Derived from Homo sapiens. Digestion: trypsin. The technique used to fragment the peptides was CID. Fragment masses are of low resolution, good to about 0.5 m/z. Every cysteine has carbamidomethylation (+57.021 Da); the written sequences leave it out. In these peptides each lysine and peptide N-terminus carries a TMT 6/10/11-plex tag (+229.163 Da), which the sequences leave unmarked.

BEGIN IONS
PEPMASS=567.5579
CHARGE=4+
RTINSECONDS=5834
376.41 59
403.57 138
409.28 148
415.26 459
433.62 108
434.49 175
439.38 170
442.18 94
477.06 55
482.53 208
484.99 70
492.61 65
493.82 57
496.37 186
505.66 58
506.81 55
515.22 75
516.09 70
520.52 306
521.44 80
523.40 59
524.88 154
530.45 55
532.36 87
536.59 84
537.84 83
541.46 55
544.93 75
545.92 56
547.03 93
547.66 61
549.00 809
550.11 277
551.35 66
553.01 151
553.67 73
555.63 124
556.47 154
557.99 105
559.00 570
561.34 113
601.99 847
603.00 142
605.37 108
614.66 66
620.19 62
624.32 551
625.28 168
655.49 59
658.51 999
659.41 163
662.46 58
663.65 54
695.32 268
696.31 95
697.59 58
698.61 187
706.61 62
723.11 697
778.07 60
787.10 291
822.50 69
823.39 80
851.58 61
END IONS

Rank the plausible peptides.
GRPDSLLAYLEQAGASPHR, confident

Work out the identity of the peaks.
409.28 y3
415.26 a2
496.37 y4
520.52 b8^2+
601.99 b9^2+
624.32 y6
625.28 y6 isotope
655.49 b4
658.51 b10^2+
695.32 y7
696.31 y7 isotope
723.11 b11^2+
787.10 b12^2+
822.50 b13^2+
823.39 y8

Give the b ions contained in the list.
b4, b8, b9, b10, b11, b12 and b13.

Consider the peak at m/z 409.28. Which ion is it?
At m/z 409.28 the ion is y3, which denotes the last 3 residues (PHR), charge 1+.

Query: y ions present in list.
y3, y4, y6, y7 and y8.